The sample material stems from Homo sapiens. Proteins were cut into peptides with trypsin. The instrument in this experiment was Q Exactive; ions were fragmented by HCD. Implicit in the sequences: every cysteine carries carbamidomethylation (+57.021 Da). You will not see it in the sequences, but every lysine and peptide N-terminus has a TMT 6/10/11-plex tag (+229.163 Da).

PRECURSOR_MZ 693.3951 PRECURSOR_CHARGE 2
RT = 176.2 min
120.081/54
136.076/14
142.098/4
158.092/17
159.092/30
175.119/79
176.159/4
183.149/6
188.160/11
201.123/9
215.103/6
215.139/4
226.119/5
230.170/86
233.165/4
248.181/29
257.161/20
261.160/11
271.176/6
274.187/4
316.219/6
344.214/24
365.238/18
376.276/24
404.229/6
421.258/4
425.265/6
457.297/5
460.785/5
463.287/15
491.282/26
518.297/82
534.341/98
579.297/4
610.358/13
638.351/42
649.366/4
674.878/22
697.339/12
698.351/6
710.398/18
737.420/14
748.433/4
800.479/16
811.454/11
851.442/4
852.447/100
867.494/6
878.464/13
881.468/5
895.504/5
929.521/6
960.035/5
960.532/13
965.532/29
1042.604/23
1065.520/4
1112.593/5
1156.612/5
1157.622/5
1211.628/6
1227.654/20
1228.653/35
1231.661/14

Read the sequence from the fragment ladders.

Converting the precursor at m/z 693.3951 (2+) to neutral mass gives 1384.776 Da.

The y ladder begins at 19.018 (water plus a proton) and is read from the C-terminus:
y1 175.119: +156.101 = R
y2 274.187: +99.068 = V
y3 421.258: +147.071 = F
y4 534.341: +113.083 = L/I
y5 649.366: +115.025 = D
y6 748.433: +99.067 = V
y7 895.504: +147.071 = F
From the last y ion to the whole peptide (MH+): 490.28 = perhaps F + N, after taking off the terminal +229.16 (order unknown)

b ions read from the N-terminal end; the starting point is a proton (1.007):
b? 344.214: +343.207 = a mass that would fit N, or G + G, after taking off the terminal +229.16
b? 491.282: +147.068 = F
b? 638.351: +147.069 = F
b? 737.420: +99.069 = V
b? 852.447: +115.027 = D
b? 965.532: +113.085 = L/I
b? 1112.593: +147.061 = F
Gap between the last b ion and the whole peptide (MH+, less water): 255.18 = perhaps R + V (order unknown)

Partial sequence: <343.207>FFVDLFVR. I and L are not distinguished.

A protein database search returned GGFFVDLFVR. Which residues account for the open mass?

(+229.16)-GG accounts for the 343.207 gap (calc. 343.206).
Peptide mass: 1384.771 Da (calculated).

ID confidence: very high, 99%
Assigned peaks:
120.081,imm(F)
158.092,y1-NH3
175.119,y1
215.103,int VD
230.170,tag ion
233.165,int LF-CO
257.161,y2-NH3
261.160,int LF
274.187,y2
316.219,a2
344.214,b2
404.229,y3-NH3
421.258,y3
463.287,a3
491.282,b3
534.341,y4
610.358,a4
638.351,b4
649.366,y5
737.420,b5
748.433,y6
852.447,b6
895.504,y7
965.532,b7
1112.593,b8